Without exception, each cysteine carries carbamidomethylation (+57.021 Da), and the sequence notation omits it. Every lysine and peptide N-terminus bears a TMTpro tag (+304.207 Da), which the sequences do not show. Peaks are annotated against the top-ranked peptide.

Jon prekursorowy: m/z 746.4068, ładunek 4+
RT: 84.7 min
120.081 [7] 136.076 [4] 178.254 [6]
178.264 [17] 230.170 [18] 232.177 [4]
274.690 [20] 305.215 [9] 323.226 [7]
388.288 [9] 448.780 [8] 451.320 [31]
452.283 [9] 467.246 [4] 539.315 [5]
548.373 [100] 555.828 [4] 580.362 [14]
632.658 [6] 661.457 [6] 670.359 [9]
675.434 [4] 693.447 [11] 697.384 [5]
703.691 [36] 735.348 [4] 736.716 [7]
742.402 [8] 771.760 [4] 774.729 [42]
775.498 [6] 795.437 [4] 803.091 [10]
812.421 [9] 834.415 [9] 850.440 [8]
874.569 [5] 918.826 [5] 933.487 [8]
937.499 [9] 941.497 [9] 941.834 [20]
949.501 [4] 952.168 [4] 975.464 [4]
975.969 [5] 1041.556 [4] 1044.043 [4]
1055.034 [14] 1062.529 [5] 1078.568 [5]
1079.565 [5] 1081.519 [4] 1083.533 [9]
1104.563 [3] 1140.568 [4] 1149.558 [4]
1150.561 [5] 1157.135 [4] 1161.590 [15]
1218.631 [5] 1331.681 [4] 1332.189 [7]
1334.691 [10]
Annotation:
451.320,y1
548.373,y2
274.690,y2++
661.457,y3
775.498,y4
874.569,y5
555.828,y7++
697.384,y10++
1157.135,y16++
771.760,y16+++
452.283,b1
539.315,b2
670.359,b3
795.437,b9++
1055.034,b14++
1104.563,b15++
1161.590,b16++
120.081,immonium F
305.215,whole tag
First choice: FSMPGFKGEGPEVDVNLPK and a sodium ion in place of a proton (+21.982 Da), position not fixed by the fragments
How sure: strong
Taxon: Mus musculus
Neutral mass: 2981.598 Da

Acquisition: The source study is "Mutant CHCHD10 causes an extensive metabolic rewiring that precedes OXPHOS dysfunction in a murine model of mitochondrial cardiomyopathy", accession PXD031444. The sample analysed here came from Mus musculus. Sample details: material: heart. Proteolysis was carried out with trypsin. The fragmentation method was HCD, and the measurements were made on Orbitrap Fusion Lumos.